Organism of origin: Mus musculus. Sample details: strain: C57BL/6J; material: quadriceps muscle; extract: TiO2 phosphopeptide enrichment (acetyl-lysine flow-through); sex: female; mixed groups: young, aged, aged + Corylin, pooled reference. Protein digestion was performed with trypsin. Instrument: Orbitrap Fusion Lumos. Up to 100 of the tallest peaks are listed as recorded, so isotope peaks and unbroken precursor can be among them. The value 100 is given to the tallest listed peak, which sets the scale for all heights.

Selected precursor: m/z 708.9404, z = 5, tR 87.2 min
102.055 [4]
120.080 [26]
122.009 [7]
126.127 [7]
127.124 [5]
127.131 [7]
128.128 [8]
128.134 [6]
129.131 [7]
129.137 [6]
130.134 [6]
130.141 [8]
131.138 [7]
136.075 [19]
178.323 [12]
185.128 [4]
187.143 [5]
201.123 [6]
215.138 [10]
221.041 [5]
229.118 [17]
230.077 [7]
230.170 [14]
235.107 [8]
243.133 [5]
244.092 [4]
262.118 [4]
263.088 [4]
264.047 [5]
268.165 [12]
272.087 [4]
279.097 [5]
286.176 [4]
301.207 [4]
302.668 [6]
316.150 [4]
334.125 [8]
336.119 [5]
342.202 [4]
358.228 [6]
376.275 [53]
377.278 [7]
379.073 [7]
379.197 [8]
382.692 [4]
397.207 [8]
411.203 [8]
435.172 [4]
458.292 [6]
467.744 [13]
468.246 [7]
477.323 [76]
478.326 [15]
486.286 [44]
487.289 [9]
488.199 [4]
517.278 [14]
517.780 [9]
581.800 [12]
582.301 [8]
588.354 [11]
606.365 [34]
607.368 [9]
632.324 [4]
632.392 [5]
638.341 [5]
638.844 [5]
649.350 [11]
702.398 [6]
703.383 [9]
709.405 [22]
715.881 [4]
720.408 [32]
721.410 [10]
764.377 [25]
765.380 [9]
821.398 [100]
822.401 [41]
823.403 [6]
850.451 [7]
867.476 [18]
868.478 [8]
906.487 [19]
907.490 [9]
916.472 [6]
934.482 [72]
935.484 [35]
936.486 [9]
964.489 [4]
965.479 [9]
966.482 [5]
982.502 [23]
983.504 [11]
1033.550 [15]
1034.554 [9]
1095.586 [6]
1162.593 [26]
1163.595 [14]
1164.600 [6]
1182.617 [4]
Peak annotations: y1 +K[TMT6plex] at 376.275, y2 +T at 477.323, y3 +E at 606.365, y4 +N at 720.408, y5 +F at 867.476, y6 +D at 982.502, y7 +L at 1095.586, y8 +S at 1182.617, b1 +[TMT6plex]-A at 301.207, b2 +G at 358.228, b3 +Q at 486.286, b4 +Y at 649.350, b5 +D at 764.377, b6 +G at 821.398, b7 +L at 934.482, b8 +V at 1033.550, b9 +E at 1162.593, y3-H2O at 588.354, y4-H2O at 702.398, y4-NH3 at 703.383, y5-NH3 at 850.451, y6-H2O at 964.489, y6-NH3 at 965.479, b4-NH3 at 632.324, b7-H2O at 916.472, a3 at 458.292, a7 at 906.487, int(LA) at 185.128, int(TI-CO) at 187.143, int(SL) at 201.123, int(TI) at 215.138, int(C[Methylthio]A) at 221.041, int(VE) at 229.118, int(ND) at 230.077, int(EL) at 243.133, int(NE) at 244.092, int(FN) at 262.118, int(IC[Methylthio]) at 263.088, int(C[Methylthio]N) at 264.047, int(LAT-H2O) at 268.165, int(YD) at 279.097, int(LAT) at 286.176, int(SLD) at 316.150, int(IC[Methylthio]A) at 334.125, int(YDG) at 336.119, int(LVE) at 342.202, int(C[Methylthio]ND) at 379.073, int(ATIC[Methylthio]) at 435.172, E immonium at 102.055, F immonium at 120.080, Y immonium at 136.075, whole tag at 230.170, reporter at 126.127, reporter at 127.124, reporter at 127.131, reporter at 128.128, reporter at 128.134, reporter at 129.131, reporter at 129.137, reporter at 130.134, reporter at 130.141, reporter at 131.138, y1+i at 377.278, y2+i at 478.326, b3+i at 487.289, y3+i at 607.368, y4+i at 721.410, b5+i at 765.380, b6+i at 822.401, b6+2i at 823.403, y5+i at 868.478, a7+i at 907.490, b7+i at 935.484, b7+2i at 936.486, y6-NH3+i at 966.482, y6+i at 983.504, b8+i at 1034.554, b9+i at 1163.595, b9+2i at 1164.600
Assignment: [TMT6plex]-AGQYDGLVELATIC[Methylthio]ALC[Methylthio]NDSSLDFNETK[TMT6plex]
Certainty: 0.99
Alternatives: -
Modified residues: a TMT 6/10/11-plex tag on the N-terminus, methylthio (MMTS) blocking on C14, methylthio (MMTS) blocking on C17 and a TMT 6/10/11-plex tag on K28; Formula: C145[13C]8H244N34[15N]2O51S4; Calculated mass: 3539.6698 Da; Error: -1.2 ppm; Backbone bonds with an ion: 17 of 27; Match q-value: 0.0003; Protein match: Sarcoplasmic/endoplasmic reticulum calcium ATPase 1 (Atp2a1, Q8R429); Protein positions: 404-431; Observed mass: 3539.666 Da; Residues whose order the peaks leave open: L10-S20